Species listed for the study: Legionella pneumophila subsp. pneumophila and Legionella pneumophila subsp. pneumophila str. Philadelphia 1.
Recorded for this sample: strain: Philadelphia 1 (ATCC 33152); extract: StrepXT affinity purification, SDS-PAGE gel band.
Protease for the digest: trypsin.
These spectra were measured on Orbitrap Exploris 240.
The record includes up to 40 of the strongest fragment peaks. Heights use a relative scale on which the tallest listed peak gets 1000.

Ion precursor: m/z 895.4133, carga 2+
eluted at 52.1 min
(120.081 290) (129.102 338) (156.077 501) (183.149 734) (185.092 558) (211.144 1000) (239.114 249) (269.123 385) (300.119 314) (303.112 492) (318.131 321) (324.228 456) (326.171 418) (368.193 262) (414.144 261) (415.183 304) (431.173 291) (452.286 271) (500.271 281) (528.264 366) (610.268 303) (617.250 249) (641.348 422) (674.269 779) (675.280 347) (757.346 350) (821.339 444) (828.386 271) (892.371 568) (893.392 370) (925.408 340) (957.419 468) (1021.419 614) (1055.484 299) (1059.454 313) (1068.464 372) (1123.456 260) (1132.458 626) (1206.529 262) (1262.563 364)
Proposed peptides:
* TTDPLLQEAFGWQM[Oxidation]H (99%)
Calculated mass: 1788.8141 Da; Precursor error: -1.2 ppm; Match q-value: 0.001; From protein: Biotin carboxylase (lpg1829, Q5ZUG9); Location: 495-509; Organism: Legionella pneumophila; Precursor neutral mass: 1788.812 Da; Specificity: one end was not made by the enzyme; Order taken from the database: T1-D3
Assigned peaks:
156.077 y1
303.112 y2
431.173 y3
617.250 y4
674.269 y5
821.339 y6
892.371 y7
1021.419 y8
1262.563 y10
318.131 b3
415.183 b4
528.264 b5
641.348 b6
239.114 y2-CH4SO
414.144 y3-NH3
757.346 y6-CH4SO
957.419 y8-CH4SO
1132.458 y9-NH3
185.092 b2-H2O
300.119 b3-H2O
500.271 a5
183.149 int PL-CO
211.144 int PL
324.228 int PLL
326.171 int DPL
452.286 int PLLQ
120.081 imm(F)